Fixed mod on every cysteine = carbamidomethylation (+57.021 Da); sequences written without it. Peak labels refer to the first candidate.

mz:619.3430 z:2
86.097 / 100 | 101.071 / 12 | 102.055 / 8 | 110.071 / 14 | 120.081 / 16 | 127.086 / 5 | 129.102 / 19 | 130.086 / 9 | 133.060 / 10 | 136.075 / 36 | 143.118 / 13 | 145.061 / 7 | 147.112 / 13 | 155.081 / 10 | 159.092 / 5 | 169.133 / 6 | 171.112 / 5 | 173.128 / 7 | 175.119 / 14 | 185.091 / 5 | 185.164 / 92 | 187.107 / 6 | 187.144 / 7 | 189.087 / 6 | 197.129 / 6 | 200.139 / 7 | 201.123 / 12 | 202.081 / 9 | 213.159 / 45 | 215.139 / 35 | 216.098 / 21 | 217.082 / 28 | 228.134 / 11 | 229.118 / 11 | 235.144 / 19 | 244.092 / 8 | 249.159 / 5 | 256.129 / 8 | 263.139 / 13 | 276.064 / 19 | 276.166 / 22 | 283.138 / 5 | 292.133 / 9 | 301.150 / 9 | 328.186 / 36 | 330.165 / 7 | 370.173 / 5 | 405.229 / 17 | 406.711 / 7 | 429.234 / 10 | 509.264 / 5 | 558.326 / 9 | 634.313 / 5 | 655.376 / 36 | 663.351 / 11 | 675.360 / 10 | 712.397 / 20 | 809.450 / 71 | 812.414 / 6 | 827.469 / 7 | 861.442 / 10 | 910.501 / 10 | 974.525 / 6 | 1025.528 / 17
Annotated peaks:
147.112: y1 +K
558.326: y5
655.376: y6 +P
712.397: y7 +G
809.450: y8 +P
405.229: y8 2+
910.501: y9 +T
1025.528: y10 +D
213.159: b2 +VL
328.186: b3 +D
429.234: b4 +T
129.102: y1-H2O
130.086: y1-NH3
185.164: a2
127.086: internal PG-CO
155.081: internal PG
189.087: internal DT-CO
201.123: internal LD-CO
216.098: internal TN
217.082: internal DT
229.118: internal LD
256.129: internal TPG
330.165: internal LDT
86.097: Imm-L/I
Best candidate: VLDTPGPPTNVK - near certain, 99%
Modified residues: none; Chemical formula: C55H92N14O18; Theoretical neutral mass: 1236.6714 Da; Precursor error: +0.0 ppm; Bonds covered: 7 of 11; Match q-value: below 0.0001; Protein: Titin isoform X1 (ttn.1, A0AC58GHJ4); Location: 20617-20628; Species: Danio rerio; Precursor neutral mass: 1236.671 Da; Order not shown by the fragments: V1-L2, P8-V11

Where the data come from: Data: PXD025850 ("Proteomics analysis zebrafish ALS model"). Species: Danio rerio. Conditions of this sample: material: whole larvae; time: 6 days post fertilization. For digestion, trypsin was used. For these measurements the instrument was Q Exactive.